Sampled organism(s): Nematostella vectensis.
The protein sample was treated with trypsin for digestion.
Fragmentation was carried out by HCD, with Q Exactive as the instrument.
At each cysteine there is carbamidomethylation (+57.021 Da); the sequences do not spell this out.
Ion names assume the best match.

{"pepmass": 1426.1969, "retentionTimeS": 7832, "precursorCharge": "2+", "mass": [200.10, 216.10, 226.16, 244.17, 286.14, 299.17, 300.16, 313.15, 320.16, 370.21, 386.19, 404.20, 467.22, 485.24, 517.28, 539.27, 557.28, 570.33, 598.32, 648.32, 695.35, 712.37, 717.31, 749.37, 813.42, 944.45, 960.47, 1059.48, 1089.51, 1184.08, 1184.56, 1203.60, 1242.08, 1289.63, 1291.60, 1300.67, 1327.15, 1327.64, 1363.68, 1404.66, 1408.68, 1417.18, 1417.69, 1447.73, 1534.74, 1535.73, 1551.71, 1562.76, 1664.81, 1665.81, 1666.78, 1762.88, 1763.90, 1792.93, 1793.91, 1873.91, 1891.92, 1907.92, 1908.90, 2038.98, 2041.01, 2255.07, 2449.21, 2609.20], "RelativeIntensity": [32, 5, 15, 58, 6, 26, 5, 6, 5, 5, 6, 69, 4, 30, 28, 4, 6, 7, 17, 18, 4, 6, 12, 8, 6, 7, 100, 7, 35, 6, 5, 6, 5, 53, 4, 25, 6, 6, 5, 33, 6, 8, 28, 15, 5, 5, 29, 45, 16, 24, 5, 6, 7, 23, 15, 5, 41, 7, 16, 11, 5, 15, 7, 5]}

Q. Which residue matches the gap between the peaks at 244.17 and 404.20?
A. Here the gap is 160.03, a match for cysteine (C) with carbamidomethylation with its residue mass of 160.03.

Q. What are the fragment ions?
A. 244.17: y2 +PK; 404.20: y3 +C; 517.28: y4 +L; 648.32: y5 +M; 749.37: y6 +T; 960.47: y8 +PN; 1089.51: y9 +E; 1289.63: y11 +SI; 1404.66: y12 +D; 1551.71: y13 +F; 1664.81: y14 +L; 1907.92: y16 +DK; 2038.98: y17 +M; 1184.08: y20^2 +INT; 200.10: b2 +AQ; 299.17: b3 +V; 370.21: b4 +A; 485.24: b5 +D; 598.32: b6 +I; 712.37: b7 +N; 813.42: b8 +T; 944.45: b9 +M; 1059.48: b10 +D; 1300.67: b12 +KL; 1447.73: b13 +F; 1562.76: b14 +D; 1762.88: b16 +SI; 1891.92: b17 +E; 226.16: y2-H2O; 386.19: y3-H2O; 467.22: b5-H2O; 695.35: b7-NH3; 1873.91: b17-H2O; 570.33: a6; 1417.18: precursor-H2O^2; 1417.69: precursor-NH3^2; 216.10: internal NT; 286.14: internal VAD; 300.16: internal ADI; 313.15: internal PNT; 717.31: internal PNTMLC; 1665.81: y14+i

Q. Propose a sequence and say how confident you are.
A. AQVADINTMDKLFDSIEPNTMLCPK
Match confidence: high, 99%
Close rivals: nothing close